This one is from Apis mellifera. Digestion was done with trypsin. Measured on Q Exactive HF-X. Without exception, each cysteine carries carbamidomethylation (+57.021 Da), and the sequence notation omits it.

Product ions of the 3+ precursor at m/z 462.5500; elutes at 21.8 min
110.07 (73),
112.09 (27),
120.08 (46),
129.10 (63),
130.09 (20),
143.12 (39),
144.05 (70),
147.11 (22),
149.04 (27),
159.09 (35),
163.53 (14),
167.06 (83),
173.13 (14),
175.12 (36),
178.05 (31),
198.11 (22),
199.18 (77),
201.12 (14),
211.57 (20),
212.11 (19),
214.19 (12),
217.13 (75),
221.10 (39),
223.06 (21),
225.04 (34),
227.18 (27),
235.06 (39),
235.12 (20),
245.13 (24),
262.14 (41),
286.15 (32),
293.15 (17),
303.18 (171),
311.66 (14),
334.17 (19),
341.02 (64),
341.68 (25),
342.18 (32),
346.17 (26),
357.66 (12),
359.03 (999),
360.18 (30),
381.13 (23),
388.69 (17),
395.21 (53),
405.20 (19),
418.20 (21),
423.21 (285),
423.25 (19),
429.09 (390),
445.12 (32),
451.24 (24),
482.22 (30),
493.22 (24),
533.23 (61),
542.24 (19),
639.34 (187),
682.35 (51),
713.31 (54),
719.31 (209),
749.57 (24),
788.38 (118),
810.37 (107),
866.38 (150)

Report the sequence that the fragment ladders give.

The neutral mass is 1384.628 Da for the 3+ precursor at m/z 462.5500.

y ions read from the C-terminal end; the starting point is water plus a proton (19.018):
y1 175.12: +156.10 = R
y2 303.18: +128.06 = Q
y3 418.20: +115.02 = D
y4 533.23: +115.03 = D
y5 719.31: +186.08 = W
y6 866.38: +147.07 = F
Mass difference, last y ion to MH+: 519.26 = unidentified residues

b series, read from the N-terminus, starting from a proton (1.007):
b2 286.15: +285.14 = a gap consistent with E + R, or V + W
b3 423.21: +137.06 = H

Given the precursor mass, the b ion at 423.21 and the y ion at 866.38 break bonds that are 97.05 apart: P

From these steps alone: [285.14 Da]HPFWDDQR.

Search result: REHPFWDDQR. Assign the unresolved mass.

RE weighs 285.144, for the gap of 285.14.
Whole peptide: calculated 1384.627 Da, measured 1384.628.

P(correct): 99%
Peak labels:
423.21 → b3
719.31 → y5
303.18 → y2
866.38 → y6
110.07 → immonium H
533.23 → y4
395.21 → a3
120.08 → immonium F
175.12 → y1
159.09 → immonium W
286.15 → b2
482.22 → y7 2+
112.09 → immonium R-NH3
418.20 → y3
542.24 → b8 2+
212.11 → b3 2+
405.20 → b3-H2O
334.17 → b5 2+